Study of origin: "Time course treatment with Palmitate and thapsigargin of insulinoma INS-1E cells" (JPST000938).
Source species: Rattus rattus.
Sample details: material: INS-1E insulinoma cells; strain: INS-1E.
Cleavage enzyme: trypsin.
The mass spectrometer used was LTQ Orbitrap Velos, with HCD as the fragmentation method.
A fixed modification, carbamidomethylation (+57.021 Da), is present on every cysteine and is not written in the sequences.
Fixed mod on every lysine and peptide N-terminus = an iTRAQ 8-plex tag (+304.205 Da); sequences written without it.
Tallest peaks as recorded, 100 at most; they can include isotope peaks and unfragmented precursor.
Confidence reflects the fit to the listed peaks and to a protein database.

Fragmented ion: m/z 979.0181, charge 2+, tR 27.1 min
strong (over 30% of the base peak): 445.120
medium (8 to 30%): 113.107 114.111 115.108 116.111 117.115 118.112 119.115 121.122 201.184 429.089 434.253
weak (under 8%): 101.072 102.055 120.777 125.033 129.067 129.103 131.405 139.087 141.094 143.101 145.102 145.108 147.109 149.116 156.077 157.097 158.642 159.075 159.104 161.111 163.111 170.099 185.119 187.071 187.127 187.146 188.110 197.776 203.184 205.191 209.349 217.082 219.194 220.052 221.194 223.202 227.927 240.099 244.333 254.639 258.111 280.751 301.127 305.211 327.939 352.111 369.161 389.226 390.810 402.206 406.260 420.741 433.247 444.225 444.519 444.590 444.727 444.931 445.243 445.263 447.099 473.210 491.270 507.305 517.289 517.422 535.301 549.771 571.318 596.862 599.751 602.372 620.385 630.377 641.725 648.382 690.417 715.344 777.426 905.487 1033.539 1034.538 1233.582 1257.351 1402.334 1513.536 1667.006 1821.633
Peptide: ETIEQEKQAGES (confidence 99%)
PTMs: only the fixed ones; Formula: C68[13C]14H137N21[15N]2O31; Mass error: -2.3 ppm; Share of listed intensity explained: 41%; Bond coverage: 6 of 11; Residues whose order the peaks leave open: K7-S12
What each peak is:
121.12: reporter ion
117.12: reporter ion
114.11: reporter ion
116.11: reporter ion
113.11: reporter ion
434.25: b(1)
115.11: reporter ion
118.11: reporter ion
119.12: reporter ion
535.30: b(2)
517.29: b(2)-H2O
777.43: b(4)
648.38: b(3)
905.49: b(5)
1034.54: b(6)
620.39: a(3)
305.21: whole tag
630.38: b(3)-H2O
406.26: a(1)
217.08: y(2)-H2O
507.31: a(2)
101.07: imm(Q)
102.06: imm(E)